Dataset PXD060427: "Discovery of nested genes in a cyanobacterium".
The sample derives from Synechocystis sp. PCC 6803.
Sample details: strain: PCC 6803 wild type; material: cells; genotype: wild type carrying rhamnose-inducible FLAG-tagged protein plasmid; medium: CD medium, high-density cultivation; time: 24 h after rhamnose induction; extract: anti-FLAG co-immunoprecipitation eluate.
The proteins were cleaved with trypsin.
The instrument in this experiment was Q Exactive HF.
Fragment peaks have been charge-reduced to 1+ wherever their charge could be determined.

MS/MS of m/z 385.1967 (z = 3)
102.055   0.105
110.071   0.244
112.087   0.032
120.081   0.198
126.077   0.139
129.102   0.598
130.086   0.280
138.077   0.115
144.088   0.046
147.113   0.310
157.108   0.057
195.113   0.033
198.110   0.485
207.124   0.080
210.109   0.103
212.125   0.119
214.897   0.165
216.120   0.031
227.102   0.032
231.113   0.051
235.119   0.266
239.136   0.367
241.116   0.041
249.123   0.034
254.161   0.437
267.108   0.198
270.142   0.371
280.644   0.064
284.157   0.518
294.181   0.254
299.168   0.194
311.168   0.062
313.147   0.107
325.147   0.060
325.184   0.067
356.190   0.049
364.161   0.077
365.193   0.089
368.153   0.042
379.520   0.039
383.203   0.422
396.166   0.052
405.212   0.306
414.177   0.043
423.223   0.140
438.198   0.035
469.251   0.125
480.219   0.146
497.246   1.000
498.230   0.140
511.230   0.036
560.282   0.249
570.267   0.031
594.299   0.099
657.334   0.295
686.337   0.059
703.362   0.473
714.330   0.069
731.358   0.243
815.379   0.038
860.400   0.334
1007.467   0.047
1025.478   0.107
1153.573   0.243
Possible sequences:
* RPENPHEFK - firm
Modifications: none
Formula: C51H76N16O15
Monoisotopic mass: 1152.5676 Da
Precursor error: +0.6 ppm
Bond coverage: 7 of 8
Measured neutral mass: 1152.568 Da
Peak labels:
102.055: imm. E
110.071: imm. H
112.087: imm. R-NH3
120.081: imm. F
129.102: y1-H2O
130.086: y1-NH3
147.113: y1
207.124: internal PH-CO
227.102: internal PE
235.119: internal PH
249.123: b4(2+)
254.161: b2
267.108: internal HE
280.644: y4(2+)
294.181: y2
364.161: internal PHE
365.193: b3-H2O
379.520: precursor-NH3(3+)
383.203: b3
396.166: internal HEF-H2O
405.212: y3-H2O
414.177: internal HEF
423.223: y3
438.198: internal PENP
469.251: a4
480.219: b4-NH3
497.246: b4
511.230: internal PHEF
560.282: y4
594.299: b5
657.334: y5
703.362: a6
714.330: b6-NH3
731.358: b6
860.400: b7
1007.467: b8
1153.573: precursor